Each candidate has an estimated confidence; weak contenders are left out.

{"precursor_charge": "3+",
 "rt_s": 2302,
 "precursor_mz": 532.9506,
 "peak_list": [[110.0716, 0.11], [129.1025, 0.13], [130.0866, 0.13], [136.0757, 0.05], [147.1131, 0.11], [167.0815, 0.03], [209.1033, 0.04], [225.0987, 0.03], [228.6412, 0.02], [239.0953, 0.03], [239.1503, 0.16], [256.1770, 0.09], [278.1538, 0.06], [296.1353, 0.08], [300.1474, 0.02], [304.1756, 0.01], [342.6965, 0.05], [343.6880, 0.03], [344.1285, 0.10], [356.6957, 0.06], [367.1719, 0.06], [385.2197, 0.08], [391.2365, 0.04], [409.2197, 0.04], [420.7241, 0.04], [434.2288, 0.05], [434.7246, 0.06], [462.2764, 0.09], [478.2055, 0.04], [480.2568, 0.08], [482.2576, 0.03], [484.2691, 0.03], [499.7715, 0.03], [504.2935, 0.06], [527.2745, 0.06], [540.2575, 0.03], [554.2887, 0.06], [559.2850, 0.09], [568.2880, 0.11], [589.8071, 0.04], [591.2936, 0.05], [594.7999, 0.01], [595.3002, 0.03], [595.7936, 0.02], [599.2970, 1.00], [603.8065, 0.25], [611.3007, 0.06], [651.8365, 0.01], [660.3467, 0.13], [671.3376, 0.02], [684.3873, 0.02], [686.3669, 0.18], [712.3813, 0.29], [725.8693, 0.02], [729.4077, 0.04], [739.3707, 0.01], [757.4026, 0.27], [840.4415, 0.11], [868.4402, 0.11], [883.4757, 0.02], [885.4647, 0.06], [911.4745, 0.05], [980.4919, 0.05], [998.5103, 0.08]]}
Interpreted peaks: b5 at 599.2970 | b6 at 712.3813 | y7 at 757.4026 | b11++ at 603.8065 | y6 at 686.3669 | b2-NH3 at 239.1503 | y1-NH3 at 130.0866 | b12++ at 660.3467 | y1-H2O at 129.1025 | y8-NH3 at 868.4402 | y1 at 147.1131 | b7 at 840.4415 | imm. H at 110.0716 | b10++ at 568.2880 | internal PMD at 344.1285 | y4 at 462.2764 | b2 at 256.1770 | b10-H2O++ at 559.2850 | internal ASH at 296.1353 | b9 at 998.5103 | y8 at 885.4647 | internal ASHA at 367.1719 | y2 at 278.1538 | parent-NH3+++ at 527.2745 | y8-NH3++ at 434.7246 | b6++ at 356.6957 | y8-H2O++ at 434.2288 | b9-H2O at 980.4919 | b8 at 911.4745 | b7++ at 420.7241 | y3 at 391.2365 | internal SHAL at 409.2197 | internal HA at 209.1033 | y6++ at 343.6880 | y9++ at 499.7715 | b4 at 484.2691 | internal SH at 225.0987 | y12++ at 671.3376 | a6 at 684.3873 | b13++ at 725.8693 | b12-NH3++ at 651.8365 | b11-H2O++ at 594.7999
Rank 1: VRPMDIQASHALMK - very strong, 99%
Formula: C68H117N21O19S2 | Monoisotopic mass: 1595.8276 Da | Intensity explained: 83% | Bonds covered: 11 of 13 | Source protein: Gastrin-releasing peptide receptor (GRPR, P30550) | Organism: Homo sapiens | Order not fixed by the main ion series: V1-R2, P3-M4

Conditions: Biological source: Homo sapiens. Spectra were acquired by HCD fragmentation.